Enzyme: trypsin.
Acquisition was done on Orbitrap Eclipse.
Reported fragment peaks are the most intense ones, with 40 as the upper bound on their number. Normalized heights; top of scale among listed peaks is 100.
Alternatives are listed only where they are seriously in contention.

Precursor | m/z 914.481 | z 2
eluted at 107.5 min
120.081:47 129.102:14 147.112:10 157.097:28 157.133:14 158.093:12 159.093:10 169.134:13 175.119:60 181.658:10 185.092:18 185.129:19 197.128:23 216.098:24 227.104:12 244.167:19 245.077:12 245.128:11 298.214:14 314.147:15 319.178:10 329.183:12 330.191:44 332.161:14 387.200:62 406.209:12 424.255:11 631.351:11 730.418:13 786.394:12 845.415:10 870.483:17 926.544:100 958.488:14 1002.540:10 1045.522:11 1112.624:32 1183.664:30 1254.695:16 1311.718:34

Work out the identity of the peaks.
926.544: y8+
175.119: y1+
120.081: imm F
1311.718: y12+
1112.624: y9+
1183.664: y10+
157.097: a2+
197.128: PV internal
185.092: b2+
1254.695: y11+
314.147: b3-H2O+
332.161: b3+
730.418: y6+
169.134: PV-CO internal
158.093: y1-NH3+
329.183: VQT internal
631.351: y5+
245.128: PF internal
424.255: PVVQ internal
159.093: imm W

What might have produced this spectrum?
SPFGQGAAWPVVQTVQR (confidence 0.99)

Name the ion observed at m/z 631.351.
The m/z 631.351 peak is y5+, meaning the last 5 residues (QTVQR), charge 1+.

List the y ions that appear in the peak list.
y1, y5, y6, y8, y9, y10, y11 and y12.

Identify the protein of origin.
N5-carboxyaminoimidazole ribonucleotide synthase (purK, P9WHL9), residues 210 to 226.

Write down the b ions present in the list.
b2 and b3.